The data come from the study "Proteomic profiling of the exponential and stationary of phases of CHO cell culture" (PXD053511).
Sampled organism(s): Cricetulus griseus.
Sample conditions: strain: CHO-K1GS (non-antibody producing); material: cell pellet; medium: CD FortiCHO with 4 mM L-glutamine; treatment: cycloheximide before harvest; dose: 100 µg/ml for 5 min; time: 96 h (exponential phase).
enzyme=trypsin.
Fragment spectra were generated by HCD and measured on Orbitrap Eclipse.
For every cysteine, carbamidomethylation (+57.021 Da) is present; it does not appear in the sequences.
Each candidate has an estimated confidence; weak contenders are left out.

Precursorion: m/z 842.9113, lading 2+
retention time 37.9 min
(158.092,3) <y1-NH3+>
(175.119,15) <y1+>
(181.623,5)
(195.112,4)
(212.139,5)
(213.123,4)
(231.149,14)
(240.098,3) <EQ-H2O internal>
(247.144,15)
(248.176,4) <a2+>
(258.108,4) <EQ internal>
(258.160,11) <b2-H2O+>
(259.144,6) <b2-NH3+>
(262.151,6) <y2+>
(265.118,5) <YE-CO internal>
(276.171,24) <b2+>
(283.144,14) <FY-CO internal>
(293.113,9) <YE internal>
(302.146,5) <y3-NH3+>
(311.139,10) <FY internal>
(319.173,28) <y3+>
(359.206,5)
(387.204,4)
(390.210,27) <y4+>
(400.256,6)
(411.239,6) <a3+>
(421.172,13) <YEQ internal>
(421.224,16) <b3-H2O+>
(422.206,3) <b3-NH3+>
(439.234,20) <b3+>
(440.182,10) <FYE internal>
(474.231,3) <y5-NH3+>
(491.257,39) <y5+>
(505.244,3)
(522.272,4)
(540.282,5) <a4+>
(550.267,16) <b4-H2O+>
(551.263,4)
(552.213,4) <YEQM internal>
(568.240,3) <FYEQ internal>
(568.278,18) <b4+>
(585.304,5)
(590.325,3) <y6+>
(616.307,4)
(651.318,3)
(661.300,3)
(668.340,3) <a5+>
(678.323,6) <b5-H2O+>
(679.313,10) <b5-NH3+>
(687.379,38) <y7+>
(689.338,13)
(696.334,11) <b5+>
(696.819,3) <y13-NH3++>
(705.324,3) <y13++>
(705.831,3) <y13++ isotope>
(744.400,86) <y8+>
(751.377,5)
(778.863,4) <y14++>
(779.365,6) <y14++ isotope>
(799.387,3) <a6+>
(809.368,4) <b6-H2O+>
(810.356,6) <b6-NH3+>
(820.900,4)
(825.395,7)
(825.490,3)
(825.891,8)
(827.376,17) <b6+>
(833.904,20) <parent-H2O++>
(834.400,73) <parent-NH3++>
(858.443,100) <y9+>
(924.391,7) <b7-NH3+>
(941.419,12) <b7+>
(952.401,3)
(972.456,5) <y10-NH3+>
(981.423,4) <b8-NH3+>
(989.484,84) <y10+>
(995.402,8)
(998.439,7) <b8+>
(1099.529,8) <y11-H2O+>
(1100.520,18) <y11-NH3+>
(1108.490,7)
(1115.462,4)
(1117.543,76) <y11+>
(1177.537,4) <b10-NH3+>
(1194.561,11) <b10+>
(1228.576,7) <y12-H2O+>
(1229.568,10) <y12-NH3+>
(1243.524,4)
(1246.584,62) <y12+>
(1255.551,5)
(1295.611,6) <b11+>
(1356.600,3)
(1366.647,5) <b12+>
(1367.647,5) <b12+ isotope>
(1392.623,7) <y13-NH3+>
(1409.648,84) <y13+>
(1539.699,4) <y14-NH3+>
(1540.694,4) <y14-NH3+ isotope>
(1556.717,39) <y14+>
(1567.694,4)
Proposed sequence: KFYEQMNGPVTAGSR (confidence 99%)
Calculated mass: 1683.8039 Da
Error: +2.5 ppm
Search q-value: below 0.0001
Neutral mass: 1683.808 Da
Stretches of unproven order: none